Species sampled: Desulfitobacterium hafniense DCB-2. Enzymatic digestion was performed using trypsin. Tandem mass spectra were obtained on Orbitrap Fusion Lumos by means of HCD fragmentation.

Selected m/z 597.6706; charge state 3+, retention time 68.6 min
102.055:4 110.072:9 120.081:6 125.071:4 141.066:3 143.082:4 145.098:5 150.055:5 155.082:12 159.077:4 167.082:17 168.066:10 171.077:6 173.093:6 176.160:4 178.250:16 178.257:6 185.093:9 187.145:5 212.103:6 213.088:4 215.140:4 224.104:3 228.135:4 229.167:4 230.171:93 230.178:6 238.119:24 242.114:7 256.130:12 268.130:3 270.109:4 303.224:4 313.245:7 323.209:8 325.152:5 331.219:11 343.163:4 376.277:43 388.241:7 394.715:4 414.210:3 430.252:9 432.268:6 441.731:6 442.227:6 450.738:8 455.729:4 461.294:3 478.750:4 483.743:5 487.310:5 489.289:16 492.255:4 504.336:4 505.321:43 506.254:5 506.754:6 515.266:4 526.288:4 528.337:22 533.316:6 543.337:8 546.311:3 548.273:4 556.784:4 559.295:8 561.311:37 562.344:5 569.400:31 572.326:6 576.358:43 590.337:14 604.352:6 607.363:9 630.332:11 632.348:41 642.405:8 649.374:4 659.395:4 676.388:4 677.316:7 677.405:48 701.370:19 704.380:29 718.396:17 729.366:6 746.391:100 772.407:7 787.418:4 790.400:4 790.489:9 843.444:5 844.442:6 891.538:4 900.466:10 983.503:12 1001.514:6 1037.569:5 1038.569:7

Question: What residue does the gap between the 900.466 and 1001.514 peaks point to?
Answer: The gap comes to 101.048. The residue that fits is threonine (T), residue mass 101.048.

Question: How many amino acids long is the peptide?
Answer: Number of residues: 13.

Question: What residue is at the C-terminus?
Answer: K (lysine).

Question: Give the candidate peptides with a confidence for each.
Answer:
1. [TMT6plex]-TTEANPGTLTAEK[TMT6plex] [confident, 99%]

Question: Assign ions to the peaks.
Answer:
y1 +K[TMT6plex] 376.277
y2 +E 505.321
y3 +A 576.358
y4 +T 677.405
y5 +L 790.489
y6 +T 891.538
b1 +[TMT6plex]-T 331.219
b2 +T 432.268
b3 +E 561.311
b4 +A 632.348
b5 +N 746.391
b6 +P 843.444
b7 +G 900.466
b8 +T 1001.514
y2-H2O 487.310
y4-H2O 659.395
b5-NH3 729.366
b8-H2O 983.503
a1 303.224
a3 533.316
a4 604.352
a5 718.396
int(PGT-H2O) 238.119
int(PGT) 256.130
immonium E 102.055
cleaved tag 230.171

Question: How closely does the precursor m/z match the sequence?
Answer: The calculated m/z equals 597.6682; accordingly, the error equals +4.0 ppm.